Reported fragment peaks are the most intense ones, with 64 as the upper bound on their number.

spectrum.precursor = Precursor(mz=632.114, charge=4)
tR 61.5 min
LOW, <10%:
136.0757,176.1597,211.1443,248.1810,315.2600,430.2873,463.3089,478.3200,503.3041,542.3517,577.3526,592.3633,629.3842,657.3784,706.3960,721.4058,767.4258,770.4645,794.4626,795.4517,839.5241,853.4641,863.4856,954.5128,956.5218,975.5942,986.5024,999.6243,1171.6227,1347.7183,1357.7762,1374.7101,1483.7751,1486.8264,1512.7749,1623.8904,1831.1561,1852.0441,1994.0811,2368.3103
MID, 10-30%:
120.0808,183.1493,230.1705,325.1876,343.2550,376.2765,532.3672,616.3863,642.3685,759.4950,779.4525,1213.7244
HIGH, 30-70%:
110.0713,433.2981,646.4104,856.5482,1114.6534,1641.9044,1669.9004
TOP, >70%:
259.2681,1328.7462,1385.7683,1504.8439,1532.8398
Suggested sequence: (tmt)-ISPDK(tmt)DVDGFHPLNVGK(tmt), probability 99%
Modifications: a TMT 6/10/11-plex tag on the N-terminus, a TMT 6/10/11-plex tag on K5 and a TMT 6/10/11-plex tag on K17 | Molecular formula: C106[13C]12H188N25[15N]3O32 | Matched intensity: 78% | Bonds covered: 15 of 16 | Protein match: Bifunctional protein FolD (folD, P54382) | Observed mass: 2524.427 Da | Residues whose order the peaks leave open: P3-D4
Ion assignments: y1 at 376.28, y2 at 433.30, y3 at 532.37, y4 at 646.41, y5 at 759.50, y6 at 856.55, y11(2+) at 706.40, b1 at 343.26, b2 at 430.29, b4 at 642.37, b5 at 999.62, b6 at 1114.65, b7 at 1213.72, b8 at 1328.75, b9 at 1385.77, b10 at 1532.84, b11 at 1669.90, b14 at 1994.08, y4-17 at 629.38, y6-17 at 839.52, a1 at 315.26, a9 at 1357.78, a10 at 1504.84, a11 at 1641.90, internal-PL-28 at 183.15, internal-PL at 211.14, internal-PLN at 325.19, internal-SPDK(tmt) at 657.38, imm H at 110.07, imm F at 120.08, intact tag at 230.17

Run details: The sample was obtained from Bacillus subtilis PY79. The sample: strain: PY79; material: mature spores; extract: high pH reversed-phase peptide fraction; fraction: 5. Peptides were produced with trypsin as the protease. The spectra were recorded on Orbitrap Fusion.